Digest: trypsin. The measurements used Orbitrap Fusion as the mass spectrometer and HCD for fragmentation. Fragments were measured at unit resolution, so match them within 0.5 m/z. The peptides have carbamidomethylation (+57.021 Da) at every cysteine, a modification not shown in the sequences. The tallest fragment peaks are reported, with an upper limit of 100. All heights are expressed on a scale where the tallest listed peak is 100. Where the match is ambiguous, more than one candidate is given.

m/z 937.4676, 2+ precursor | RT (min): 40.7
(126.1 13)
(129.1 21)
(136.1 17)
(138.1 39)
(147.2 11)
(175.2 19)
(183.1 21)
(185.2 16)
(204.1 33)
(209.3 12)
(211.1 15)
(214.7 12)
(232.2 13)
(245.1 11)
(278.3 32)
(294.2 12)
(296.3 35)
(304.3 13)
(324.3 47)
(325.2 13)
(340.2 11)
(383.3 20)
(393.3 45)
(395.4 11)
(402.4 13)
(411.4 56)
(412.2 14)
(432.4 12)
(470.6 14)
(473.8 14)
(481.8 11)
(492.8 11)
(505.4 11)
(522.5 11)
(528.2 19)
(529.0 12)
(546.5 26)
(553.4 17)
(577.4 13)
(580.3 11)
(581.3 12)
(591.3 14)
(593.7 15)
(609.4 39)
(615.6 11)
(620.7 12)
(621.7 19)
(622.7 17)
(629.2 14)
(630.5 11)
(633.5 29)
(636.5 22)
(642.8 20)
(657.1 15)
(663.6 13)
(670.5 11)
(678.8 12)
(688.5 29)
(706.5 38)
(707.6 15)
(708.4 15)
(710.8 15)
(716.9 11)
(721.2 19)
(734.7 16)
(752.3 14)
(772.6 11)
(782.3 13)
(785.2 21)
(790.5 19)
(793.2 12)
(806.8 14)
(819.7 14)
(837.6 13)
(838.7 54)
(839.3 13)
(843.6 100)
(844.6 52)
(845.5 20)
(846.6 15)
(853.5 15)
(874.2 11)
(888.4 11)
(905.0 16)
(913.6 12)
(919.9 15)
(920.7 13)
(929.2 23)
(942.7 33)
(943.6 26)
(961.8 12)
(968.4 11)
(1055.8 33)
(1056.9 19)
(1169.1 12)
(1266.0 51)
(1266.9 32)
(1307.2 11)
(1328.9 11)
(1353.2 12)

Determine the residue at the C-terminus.
R, that is, arginine.

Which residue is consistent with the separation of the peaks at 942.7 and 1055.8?
Between the peaks lies a gap of 113.1, matching leucine or isoleucine (L/I), for which the residue mass is 113.1.

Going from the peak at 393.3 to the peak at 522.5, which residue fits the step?
The distance between the peaks is 129.2, which fits the residue mass of glutamate (E), 129.0.

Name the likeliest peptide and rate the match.
  [Gln->pyro-Glu]-QSPPESPILVHCSAGVGR: 99%

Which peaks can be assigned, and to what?
843.6 y8
838.7 y16^2
844.6 y8 M+1
1266.0 y12
393.3 b4
609.4 b6
706.5 y7 or b7
296.3 b3
942.7 y9
1055.8 y10
278.3 b3-H2O
1266.9 y12 M+1
633.5 y12^2
688.5 b7-H2O or y7-H2O
546.5 y6
1056.9 y10 M+1
819.7 b8
522.5 b5
505.4 b5-NH3
1328.9 b12

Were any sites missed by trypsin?
The peptide contains none.

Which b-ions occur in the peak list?
b3, b4, b5, b6, b8 and b12.

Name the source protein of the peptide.
Receptor-type tyrosine-protein phosphatase eta (A0A8D1ZBB5), residues 1317 to 1334; it is shared, with other genes numbering 34.

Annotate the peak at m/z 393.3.
The ion b4 gives the peak at m/z 393.3; it corresponds to the first 4 residues (QSPP), charge 1+.